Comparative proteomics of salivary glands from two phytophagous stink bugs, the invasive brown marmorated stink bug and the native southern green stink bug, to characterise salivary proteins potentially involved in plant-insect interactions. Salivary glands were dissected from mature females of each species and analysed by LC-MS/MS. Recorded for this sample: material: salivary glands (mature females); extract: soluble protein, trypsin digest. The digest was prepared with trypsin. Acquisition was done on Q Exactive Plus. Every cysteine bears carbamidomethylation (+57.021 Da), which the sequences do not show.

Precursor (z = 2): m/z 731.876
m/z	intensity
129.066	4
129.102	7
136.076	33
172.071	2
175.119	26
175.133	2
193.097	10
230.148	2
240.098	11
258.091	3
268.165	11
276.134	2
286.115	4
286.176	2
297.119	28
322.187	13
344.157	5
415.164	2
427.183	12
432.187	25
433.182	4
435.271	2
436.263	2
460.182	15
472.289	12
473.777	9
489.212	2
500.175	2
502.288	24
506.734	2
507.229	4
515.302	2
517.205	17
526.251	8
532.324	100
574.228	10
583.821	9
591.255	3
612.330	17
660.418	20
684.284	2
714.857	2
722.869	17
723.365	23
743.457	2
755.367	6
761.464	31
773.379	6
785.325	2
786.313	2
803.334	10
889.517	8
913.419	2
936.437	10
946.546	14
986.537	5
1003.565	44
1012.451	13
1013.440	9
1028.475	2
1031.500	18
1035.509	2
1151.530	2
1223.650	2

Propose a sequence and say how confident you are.
* [-17.0265]-QQGYGGQTKPIFR [99%]

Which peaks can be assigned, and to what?
m/z 136.076: imm. Y
m/z 175.119: y1
m/z 230.148: internal-TK
m/z 240.098: b2
m/z 297.119: b3
m/z 322.187: y2
m/z 344.157: internal-GGQT
m/z 432.187: a4
m/z 435.271: y3
m/z 436.263: y7-H2O++
m/z 460.182: b4
m/z 473.777: y8++
m/z 489.212: a5
m/z 500.175: b5-NH3
m/z 502.288: y9++
m/z 515.302: y4-NH3
m/z 517.205: b5
m/z 532.324: y4
m/z 574.228: b6
m/z 583.821: y10++
m/z 612.330: y11++
m/z 660.418: y5
m/z 722.869: precursor-H2O++
m/z 723.365: precursor-NH3++
m/z 743.457: y6-H2O
m/z 761.464: y6
m/z 785.325: b8-H2O
m/z 803.334: b8
m/z 889.517: y7
m/z 913.419: b9-H2O
m/z 946.546: y8
m/z 986.537: y9-NH3
m/z 1003.565: y9
m/z 1028.475: b10
m/z 1223.650: y11

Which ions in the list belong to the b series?
b2, b3, b4, b5, b6, b8 and b10.

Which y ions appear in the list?
y1, y2, y3, y4, y5, y6, y7, y8, y9, y10 and y11.